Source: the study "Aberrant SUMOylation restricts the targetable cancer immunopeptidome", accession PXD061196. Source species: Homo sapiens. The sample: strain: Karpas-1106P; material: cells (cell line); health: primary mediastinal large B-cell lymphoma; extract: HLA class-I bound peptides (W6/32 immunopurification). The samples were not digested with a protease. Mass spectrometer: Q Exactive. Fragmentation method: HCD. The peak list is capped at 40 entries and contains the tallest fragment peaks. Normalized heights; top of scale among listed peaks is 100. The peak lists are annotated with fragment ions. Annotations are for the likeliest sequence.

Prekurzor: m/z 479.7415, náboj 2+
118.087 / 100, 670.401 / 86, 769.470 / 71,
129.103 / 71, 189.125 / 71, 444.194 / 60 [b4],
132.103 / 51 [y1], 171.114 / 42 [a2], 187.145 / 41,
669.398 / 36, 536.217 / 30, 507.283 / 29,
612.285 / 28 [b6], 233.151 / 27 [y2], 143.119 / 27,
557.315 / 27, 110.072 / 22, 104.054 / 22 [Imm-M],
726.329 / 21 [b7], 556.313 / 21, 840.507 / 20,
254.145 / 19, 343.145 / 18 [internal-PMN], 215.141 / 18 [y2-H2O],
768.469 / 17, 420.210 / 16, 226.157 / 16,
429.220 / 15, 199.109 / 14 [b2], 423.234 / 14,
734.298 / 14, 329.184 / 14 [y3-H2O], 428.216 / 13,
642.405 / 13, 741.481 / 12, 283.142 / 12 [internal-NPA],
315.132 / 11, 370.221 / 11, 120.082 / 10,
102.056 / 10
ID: TPMNPANTI
Reliability: 0.99
Competing matches: none in contention
Molecular formula: C40H67N11O14S
Theoretical neutral mass: 957.4590 Da
Precursor error: +9.9 ppm
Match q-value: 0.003
From protein: RNA polymerase II elongation factor ELL2 (ELL2, O00472)
Location: 184-192